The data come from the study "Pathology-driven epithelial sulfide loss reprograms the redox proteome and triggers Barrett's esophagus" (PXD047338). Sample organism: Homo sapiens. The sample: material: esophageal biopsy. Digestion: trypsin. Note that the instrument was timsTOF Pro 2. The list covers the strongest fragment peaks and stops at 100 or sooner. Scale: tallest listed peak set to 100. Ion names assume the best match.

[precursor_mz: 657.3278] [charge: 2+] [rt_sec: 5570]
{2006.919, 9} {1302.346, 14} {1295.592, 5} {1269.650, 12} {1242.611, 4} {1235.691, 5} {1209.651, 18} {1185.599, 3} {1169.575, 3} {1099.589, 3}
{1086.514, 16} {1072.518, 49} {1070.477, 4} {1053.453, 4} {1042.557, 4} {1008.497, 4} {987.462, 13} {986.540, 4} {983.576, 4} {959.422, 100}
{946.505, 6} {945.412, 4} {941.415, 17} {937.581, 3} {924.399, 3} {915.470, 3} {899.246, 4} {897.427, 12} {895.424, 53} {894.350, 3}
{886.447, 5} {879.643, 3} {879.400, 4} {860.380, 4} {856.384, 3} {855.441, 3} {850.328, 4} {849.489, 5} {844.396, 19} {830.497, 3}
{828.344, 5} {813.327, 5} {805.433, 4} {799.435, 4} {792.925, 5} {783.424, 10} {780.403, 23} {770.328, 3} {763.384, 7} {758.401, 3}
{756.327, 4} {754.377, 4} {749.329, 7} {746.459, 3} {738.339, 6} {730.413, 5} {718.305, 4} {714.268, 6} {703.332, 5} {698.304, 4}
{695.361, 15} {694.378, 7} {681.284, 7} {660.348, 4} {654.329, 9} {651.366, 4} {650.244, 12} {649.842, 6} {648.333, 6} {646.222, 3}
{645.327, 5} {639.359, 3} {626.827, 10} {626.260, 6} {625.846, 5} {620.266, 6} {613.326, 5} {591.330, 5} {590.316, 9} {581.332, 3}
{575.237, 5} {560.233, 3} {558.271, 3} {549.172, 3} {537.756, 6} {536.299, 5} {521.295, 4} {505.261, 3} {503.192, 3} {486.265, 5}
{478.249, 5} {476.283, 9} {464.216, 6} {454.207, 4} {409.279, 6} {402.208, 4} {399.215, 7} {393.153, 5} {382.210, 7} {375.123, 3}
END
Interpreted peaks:
m/z 654.329: y5
m/z 844.396: y6
m/z 959.422: y7
m/z 1072.518: y8
m/z 1185.599: y9
m/z 1242.611: y10
m/z 660.348: b6
m/z 780.403: y6-CH4SO
m/z 941.415: y7-H2O
m/z 648.333: precursor-H2O++
Suggested sequence: AGLIDW[Trp->Kynurenin]NM[Oxidation]FVK
Est. probability: 0.90
Competing matches: nothing close
Precursor error: -5.7 ppm | Share of listed intensity explained: 30% | Bonds covered: 6 of 10 | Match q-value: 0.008 | Protein match: Periplakin (PPL, O60437) | Residues: 1677-1687 | Protein's organism: Homo sapiens | Stretches of unproven order: N7-K11